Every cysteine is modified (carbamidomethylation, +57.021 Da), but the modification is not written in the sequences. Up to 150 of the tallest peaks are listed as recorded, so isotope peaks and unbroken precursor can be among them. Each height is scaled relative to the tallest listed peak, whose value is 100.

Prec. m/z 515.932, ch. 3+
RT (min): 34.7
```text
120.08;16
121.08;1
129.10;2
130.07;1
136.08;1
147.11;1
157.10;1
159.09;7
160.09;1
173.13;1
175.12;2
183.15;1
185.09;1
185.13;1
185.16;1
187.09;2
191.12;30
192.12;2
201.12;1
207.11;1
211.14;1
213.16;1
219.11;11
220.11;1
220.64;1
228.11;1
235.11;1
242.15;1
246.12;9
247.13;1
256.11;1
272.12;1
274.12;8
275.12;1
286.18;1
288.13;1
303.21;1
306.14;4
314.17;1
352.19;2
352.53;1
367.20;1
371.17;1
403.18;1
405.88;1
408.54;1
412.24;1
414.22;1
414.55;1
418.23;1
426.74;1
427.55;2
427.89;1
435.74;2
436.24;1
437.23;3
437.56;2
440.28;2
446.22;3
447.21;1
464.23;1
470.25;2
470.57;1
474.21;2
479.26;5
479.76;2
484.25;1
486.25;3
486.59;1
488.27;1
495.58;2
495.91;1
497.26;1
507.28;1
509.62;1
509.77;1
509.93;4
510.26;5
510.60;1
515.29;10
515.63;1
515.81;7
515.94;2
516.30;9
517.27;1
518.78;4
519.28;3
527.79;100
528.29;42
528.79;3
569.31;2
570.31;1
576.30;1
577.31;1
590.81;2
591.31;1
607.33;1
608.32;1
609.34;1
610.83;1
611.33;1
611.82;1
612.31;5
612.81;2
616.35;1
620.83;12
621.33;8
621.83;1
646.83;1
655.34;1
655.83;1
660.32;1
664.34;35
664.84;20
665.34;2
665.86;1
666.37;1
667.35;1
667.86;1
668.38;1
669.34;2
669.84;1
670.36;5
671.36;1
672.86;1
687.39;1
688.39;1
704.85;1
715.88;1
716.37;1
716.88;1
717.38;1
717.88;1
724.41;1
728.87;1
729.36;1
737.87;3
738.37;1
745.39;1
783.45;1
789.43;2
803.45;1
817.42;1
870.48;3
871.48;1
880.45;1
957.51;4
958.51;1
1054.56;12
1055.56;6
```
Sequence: AFSWPSSLTEHKR
Estimated probability: 99%
Modified residues: none; Molecular formula: C70H104N20O20; Monoisotopic mass: 1544.7736 Da; Intensity explained: 79%; Neutral mass: 1544.774 Da; Stretches of unproven order: none
Assigned peaks: y9(2+) 527.79; y9(2+)+i 528.29; y11(2+) 664.34; a2 191.12; y11(2+)+i 664.84; imm F 120.08; y9 1054.56; y10(2+) 620.83; b2 219.11; int(SW-28) 246.12; y10(2+)+i 621.33; int(SW) 274.12; imm W 159.09; y9+i 1055.56; y8(2+) 479.26; parent-18(3+)+i 510.26; y10-17(2+) 612.31; y5 670.36; y9-18(2+) 518.78; b3 306.14; y8 957.51; parent-18(3+) 509.93; y9(2+)+2i 528.79; y7 870.48; y9-18(2+)+i 519.28; y12(2+) 737.87; y10-17(2+)+i 612.81; y1 175.12; a2+i 192.12; y4 569.31; y11(2+)+2i 665.34; y3 440.28; y7(2+) 435.74; b4-18 474.21; y8(2+)+i 479.76; y6 783.45; int(PS) 185.09; y11-18(2+) 655.34; y11-18(2+)+i 655.83; y8+i 958.51; y12(2+)+i 738.37; y10(3+) 414.22; y2 303.21; y7-18(2+) 426.74; int(SW-18) 256.11; b2+i 220.11; y7+i 871.48; b3-18 288.13; parent-18(3+)+2i 510.60; int(FS) 235.11; imm F+i 121.08; int(PSS) 272.12; y10(2+)+2i 621.83; y10-18(2+) 611.82; int(SW)+i 275.12; int(FS-28) 207.11; int(PS-28) 157.10; y12-17(2+) 729.36; int(SW-28)+i 247.13; y4+i 570.31; int(SL) 201.12; int(SWP) 371.17; y10(3+)+i 414.55; y3(2+) 220.64; imm W+i 160.09; int(SL-28) 173.13; y12-18(2+) 728.87; y7(2+)+i 436.24

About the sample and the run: The data were collected using HCD fragmentation. Material: synthetic peptides.